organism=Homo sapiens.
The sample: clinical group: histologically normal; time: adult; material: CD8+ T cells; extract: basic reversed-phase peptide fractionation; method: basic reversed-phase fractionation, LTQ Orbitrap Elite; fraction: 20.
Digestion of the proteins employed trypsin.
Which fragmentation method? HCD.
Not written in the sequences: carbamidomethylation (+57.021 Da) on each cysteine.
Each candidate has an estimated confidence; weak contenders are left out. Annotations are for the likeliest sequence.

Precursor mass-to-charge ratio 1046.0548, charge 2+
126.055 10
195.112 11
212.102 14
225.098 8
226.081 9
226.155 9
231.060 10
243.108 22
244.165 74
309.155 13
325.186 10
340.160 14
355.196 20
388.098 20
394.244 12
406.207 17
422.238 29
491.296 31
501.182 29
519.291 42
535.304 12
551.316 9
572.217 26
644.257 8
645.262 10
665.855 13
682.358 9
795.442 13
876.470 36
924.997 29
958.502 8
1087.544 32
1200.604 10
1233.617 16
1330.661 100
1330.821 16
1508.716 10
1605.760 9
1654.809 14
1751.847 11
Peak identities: 244.165 = y2 | 665.855 = y12²⁺ | 876.470 = y16²⁺ | 924.997 = y17²⁺ | 243.108 = b2 | 340.160 = b3 | 226.155 = y2-H2O | 355.196 = y3-H2O | 225.098 = b2-H2O | 226.081 = b2-NH3 | 309.155 = int(NPP) | 325.186 = int(PNL) | 406.207 = int(NPPP) | 422.238 = int(PPNL) | 519.291 = int(PPPNL) | 551.316 = int(PPGSLV)
Suggested sequence: QNPPPNLPPGSLVMLYEPK [uncertain]